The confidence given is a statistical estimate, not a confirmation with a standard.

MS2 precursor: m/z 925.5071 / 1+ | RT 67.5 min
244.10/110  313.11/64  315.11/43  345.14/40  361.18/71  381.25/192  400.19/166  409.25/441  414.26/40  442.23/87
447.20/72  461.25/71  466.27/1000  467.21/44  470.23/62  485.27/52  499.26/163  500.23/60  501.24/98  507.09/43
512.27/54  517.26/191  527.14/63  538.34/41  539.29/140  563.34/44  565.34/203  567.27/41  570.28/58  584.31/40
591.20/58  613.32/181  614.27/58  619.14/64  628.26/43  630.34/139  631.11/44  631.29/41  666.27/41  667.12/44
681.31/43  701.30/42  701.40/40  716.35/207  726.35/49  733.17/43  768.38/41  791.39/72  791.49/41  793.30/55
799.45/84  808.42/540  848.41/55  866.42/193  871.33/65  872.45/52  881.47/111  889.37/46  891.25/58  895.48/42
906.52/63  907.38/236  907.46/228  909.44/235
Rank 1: [Gln->pyro-Glu]-QLAIGVNEV (99%)
Modified residues: cyclisation to pyroglutamate on the N-terminus | Precursor error: +8.8 ppm | Explained intensity: 51% | Cleavages seen: 6 of 8 | Organism: Homo sapiens
Fragment ions:
* 244.10 = internal NE
* 361.18 = y3
* 381.25 = a4
* 400.19 = internal GVNE
* 409.25 = b4
* 442.23 = y4-H2O
* 466.27 = b5
* 499.26 = y5-H2O
* 500.23 = y5-NH3
* 517.26 = y5
* 565.34 = b6
* 613.32 = y6-NH3
* 630.34 = y6
* 701.40 = y7
* 791.39 = b8-NH3
* 808.42 = b8

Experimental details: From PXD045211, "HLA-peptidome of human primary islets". This sample is of Homo sapiens origin. The sample: material: pancreatic islets; clinical group: non-diabetic donor; treatment: none (untreated); extract: HLA class I-bound peptides (W6/32 immunoprecipitation). Note that the peptides were measured with no protease digestion. Run on timsTOF SCP.